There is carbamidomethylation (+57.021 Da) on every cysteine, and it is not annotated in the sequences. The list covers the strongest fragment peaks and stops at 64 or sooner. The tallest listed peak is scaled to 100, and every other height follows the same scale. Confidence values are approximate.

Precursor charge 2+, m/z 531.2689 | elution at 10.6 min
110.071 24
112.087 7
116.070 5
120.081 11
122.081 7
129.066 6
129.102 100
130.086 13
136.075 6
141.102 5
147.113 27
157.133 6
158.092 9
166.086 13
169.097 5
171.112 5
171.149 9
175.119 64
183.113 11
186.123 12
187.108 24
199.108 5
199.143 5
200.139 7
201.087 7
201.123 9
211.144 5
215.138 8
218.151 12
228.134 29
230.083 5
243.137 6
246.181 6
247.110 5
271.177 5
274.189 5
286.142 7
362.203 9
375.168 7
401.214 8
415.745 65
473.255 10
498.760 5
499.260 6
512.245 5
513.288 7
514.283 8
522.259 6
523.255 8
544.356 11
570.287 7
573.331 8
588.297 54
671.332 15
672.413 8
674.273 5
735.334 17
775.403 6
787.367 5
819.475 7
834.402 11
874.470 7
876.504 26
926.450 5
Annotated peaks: {"147.113": "y1", "362.203": "y4", "588.297": "y6", "735.334": "y7", "834.402": "y8", "129.066": "b2", "228.134": "b3", "129.102": "y1-H2O", "130.086": "y1-NH3", "186.123": "y2-H2O", "187.108": "y2-NH3", "570.287": "y6-H2O", "286.142": "y6-NH3^2+", "671.332": "y7-CH4SO", "200.139": "a3", "522.259": "p-H2O^2+"}
Best candidate: GAVVM[Oxidation]PEGTGK, 0.99
PTMs: oxidation on M5; Molecular formula: C44H76N12O16S; Precursor mass error: +0.9 ppm; Intensity explained: 42%; Bond coverage: 6 of 10; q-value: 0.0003; Order not fixed by the main ion series: G1-A2, P6-E7, G8-G10

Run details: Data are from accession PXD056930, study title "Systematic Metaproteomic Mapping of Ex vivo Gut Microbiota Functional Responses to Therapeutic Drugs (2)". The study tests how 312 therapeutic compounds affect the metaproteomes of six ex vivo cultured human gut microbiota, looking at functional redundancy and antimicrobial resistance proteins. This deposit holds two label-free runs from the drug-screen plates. Sample conditions: organism: human gut metagenome; material: feces (ex vivo cultured gut microbiota). The protease used was trypsin. Instrument = Orbitrap Exploris 480; fragmentation = HCD.